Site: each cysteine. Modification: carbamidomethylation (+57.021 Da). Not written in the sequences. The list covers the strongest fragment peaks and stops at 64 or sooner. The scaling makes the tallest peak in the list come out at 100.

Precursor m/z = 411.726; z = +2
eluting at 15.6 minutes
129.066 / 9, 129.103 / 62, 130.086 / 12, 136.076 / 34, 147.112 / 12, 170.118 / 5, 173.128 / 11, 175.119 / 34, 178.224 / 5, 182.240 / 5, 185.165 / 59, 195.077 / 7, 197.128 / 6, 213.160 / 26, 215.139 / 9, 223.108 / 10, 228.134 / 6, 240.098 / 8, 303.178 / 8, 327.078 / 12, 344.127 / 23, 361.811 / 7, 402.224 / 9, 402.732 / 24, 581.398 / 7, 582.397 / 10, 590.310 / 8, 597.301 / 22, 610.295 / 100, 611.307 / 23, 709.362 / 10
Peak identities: 175.119 is y1, 303.178 is y2, 610.295 is y5, 709.362 is y6, 213.160 is b2, 185.165 is a2, 136.076 is Y immonium
Rank 1: IVYSGQR
Confidence: probable, 90%
Theoretical neutral mass: 821.4396 Da; Backbone bonds with an ion: 4 of 6; Protein match: Transmembrane emp24 domain-containing protein A (empA, Q769F9); Residues: 72-78; Taxon: Dictyostelium discoideum; Order not shown by the fragments: Y3-G5

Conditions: Species: Dictyostelium discoideum. Sample conditions: strain: AX3; genotype: wild type; treatment: immunoprecipitation with anti-O-Ser-fucose antibody; extract: anti-FOS immunoprecipitate. The digesting enzyme was trypsin. The instrument was Q Exactive Plus, and the fragmentation method was HCD.